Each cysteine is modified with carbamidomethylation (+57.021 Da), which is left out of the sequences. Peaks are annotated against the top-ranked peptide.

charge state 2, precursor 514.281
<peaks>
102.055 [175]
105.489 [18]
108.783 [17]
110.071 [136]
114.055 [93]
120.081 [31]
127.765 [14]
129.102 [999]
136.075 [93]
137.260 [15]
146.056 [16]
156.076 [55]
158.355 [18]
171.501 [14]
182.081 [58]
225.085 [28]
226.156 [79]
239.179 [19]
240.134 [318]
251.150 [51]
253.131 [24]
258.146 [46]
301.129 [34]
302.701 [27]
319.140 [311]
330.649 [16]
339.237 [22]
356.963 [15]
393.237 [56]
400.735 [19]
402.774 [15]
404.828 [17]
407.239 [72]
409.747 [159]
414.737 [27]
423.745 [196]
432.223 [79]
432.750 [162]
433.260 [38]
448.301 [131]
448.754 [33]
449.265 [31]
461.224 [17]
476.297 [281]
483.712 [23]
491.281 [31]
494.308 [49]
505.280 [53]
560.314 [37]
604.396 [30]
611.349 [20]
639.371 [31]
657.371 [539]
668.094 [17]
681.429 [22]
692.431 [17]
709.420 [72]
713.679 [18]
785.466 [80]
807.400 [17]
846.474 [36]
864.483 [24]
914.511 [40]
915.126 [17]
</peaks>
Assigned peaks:
ion	m/z
imm. E	102.055
imm. H	110.071
b1	114.055
imm. Y	136.075
y1	182.081
b2-18	225.085
y2-18	301.129
y2	319.140
internal PKL	339.237
y6^2	393.237
b7-18^2	414.737
b7^2	423.745
y3	432.223
y7-18^2	448.754
internal PKLH	476.297
prec-18^2	505.280
y4	560.314
y5	657.371
a6	681.429
b6	709.420
y6	785.466
b7	846.474
y7	914.511
Peptide candidates:
* (ac)-AEKPKLHY | confident, 99%
Mods: acetylation on the N-terminus
Calculated monoisotopic mass: 1026.5498 Da
Bond coverage: 7 of 7
Measured neutral mass: 1026.547 Da

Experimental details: Sampled organism(s): Homo sapiens. These are HCD spectra.